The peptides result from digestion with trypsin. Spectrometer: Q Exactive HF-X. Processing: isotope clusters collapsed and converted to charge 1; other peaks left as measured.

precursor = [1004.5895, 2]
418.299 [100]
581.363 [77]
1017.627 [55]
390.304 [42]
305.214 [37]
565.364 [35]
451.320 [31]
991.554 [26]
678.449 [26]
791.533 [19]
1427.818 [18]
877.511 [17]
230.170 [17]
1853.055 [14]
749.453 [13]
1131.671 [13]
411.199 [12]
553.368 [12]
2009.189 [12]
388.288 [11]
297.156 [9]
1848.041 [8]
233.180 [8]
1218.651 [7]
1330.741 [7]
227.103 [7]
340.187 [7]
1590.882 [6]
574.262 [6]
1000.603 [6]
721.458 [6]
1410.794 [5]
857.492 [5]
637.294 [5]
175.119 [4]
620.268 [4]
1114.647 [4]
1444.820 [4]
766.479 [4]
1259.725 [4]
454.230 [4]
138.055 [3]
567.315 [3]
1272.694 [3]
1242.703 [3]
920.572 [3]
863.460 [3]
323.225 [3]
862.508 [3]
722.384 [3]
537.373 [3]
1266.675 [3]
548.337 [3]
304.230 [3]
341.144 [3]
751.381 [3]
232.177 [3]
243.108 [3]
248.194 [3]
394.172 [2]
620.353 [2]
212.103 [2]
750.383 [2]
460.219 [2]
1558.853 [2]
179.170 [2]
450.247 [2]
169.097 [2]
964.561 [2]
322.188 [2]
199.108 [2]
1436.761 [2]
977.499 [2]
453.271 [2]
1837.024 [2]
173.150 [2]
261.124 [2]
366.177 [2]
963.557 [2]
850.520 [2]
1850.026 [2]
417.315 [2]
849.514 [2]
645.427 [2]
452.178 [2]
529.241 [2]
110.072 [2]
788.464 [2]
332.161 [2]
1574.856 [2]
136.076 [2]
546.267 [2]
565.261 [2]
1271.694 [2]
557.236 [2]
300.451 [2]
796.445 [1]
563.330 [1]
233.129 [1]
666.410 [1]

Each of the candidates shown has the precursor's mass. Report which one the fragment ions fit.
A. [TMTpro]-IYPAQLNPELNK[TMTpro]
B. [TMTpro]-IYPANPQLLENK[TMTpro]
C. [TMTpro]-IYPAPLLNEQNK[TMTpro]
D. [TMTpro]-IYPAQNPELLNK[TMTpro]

Candidate D, [TMTpro]-IYPAQNPELLNK[TMTpro].

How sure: 99%
Assignments:
136.076 immonium Y
169.097 int. PA
199.108 int. PE-CO
212.103 int. NP
227.103 int. PE
233.129 int. YP-CO
243.108 int. QN
261.124 int. YP
297.156 int. PAQ
305.214 tag ion
332.161 int. YPA
340.187 int. PEL
341.144 int. NPE
390.304 a1
411.199 int. PAQN
418.299 b1
451.320 y1
453.271 int. PELL
454.230 int. NPEL
460.219 int. YPAQ
548.337 y2-NH3
553.368 a2
565.364 y2
567.315 int. PELLN
581.363 b2
637.294 int. PAQNPE
678.449 y3
721.458 a4
749.453 b4
791.533 y4
849.514 a5
850.520 a5 iso1
877.511 b5
920.572 y5
963.557 a6
964.561 a6 iso1
991.554 b6
1000.603 y6-NH3
1017.627 y6
1114.647 y7-NH3
1131.671 y7
1242.703 y8-NH3
1259.725 y8
1330.741 b9
1410.794 y10-NH3
1427.818 y10
1590.882 y11